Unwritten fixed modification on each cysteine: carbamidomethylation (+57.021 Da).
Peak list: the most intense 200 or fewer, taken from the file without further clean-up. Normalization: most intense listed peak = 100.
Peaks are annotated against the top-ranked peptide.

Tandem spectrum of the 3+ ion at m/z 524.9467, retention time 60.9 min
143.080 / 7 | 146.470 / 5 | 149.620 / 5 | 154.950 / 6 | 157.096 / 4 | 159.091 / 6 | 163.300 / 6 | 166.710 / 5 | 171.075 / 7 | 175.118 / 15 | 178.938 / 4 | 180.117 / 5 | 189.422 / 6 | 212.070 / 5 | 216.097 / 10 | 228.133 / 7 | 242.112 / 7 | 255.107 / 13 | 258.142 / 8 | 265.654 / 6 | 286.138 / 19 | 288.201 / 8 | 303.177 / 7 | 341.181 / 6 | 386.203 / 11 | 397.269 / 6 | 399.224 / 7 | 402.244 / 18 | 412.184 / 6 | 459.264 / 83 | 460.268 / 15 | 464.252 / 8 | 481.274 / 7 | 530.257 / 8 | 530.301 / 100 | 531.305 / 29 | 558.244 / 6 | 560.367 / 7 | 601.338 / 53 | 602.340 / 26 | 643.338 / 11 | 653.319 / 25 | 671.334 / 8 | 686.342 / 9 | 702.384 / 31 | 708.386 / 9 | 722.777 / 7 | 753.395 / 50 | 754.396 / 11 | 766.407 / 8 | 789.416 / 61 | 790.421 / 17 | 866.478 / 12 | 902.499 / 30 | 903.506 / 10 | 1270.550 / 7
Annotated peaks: 175.118 y1, 303.177 y2, 402.244 y3, 459.264 y4, 530.301 y5, 265.654 y5 2+, 601.338 y6, 702.384 y7, 789.416 y8, 902.499 y9, 216.097 b3, 386.203 b5, 558.244 b7, 671.334 b8, 255.107 b4-H2O, 653.319 b8-H2O, 766.407 b9-H2O, 530.257 a7, 643.338 a8, 143.080 int(AA), 157.096 int(GV), 228.133 int(VQ), 258.142 int(SGI), 286.138 int(GID), 399.224 int(IDGL), 460.268 y4 13C, 531.305 y5 13C, 602.340 y6 13C, 790.421 y8 13C, 903.506 y9 13C
Call: GASGIDGLLSTAAGVQR
Assignment confidence: low
Competing matches: GASGIDGLISTAAGVQR (low)
Precursor neutral mass: 1571.818 Da

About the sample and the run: The proteins had been digested by trypsin. Instrument: Orbitrap Fusion Lumos (fragmentation by HCD).